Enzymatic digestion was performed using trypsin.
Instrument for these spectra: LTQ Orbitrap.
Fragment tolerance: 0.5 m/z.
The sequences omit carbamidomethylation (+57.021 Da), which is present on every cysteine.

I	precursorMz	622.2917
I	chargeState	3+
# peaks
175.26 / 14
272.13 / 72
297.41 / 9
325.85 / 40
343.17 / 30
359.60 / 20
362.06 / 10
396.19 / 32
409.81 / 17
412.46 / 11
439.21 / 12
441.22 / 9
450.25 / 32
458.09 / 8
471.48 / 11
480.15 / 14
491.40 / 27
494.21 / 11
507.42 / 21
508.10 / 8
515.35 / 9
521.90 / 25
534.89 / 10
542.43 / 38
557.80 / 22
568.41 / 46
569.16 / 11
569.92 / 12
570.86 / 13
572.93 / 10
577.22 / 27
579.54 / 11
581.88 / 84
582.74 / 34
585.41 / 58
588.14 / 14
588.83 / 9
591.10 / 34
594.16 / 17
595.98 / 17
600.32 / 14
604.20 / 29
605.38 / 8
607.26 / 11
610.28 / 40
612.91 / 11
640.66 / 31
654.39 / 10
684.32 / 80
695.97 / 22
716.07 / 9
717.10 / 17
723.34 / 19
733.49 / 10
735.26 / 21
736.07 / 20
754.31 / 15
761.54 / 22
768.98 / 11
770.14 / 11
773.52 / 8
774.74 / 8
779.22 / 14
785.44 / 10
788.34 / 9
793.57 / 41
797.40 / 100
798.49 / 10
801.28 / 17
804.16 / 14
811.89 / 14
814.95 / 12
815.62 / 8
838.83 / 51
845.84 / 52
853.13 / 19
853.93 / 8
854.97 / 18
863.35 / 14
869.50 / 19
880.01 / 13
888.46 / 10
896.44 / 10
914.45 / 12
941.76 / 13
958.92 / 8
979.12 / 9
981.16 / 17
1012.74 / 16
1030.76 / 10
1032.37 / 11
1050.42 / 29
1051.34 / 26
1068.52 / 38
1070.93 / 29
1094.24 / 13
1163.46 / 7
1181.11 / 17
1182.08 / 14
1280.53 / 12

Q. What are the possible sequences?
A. ASGSCDFGGAASIVNQAPR (near certain, 99%)

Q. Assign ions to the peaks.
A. 272.13 = y2; 343.17 = y3; 491.40 = b11++; 534.89 = b12++; 542.43 = y11++; 570.86 = y12++; 585.41 = y5; 591.10 = b13++; 640.66 = b14++; 684.32 = y6; 797.40 = y7; 798.49 = y7 M+1; 845.84 = b18++; 1163.46 = b13-H2O; 1280.53 = b14

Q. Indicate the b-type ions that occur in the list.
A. b11, b12, b13, b14 and b18.

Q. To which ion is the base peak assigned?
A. m/z: 797.40 | Ion: y7 | Description: the last 7 residues (IVNQAPR), charge 1+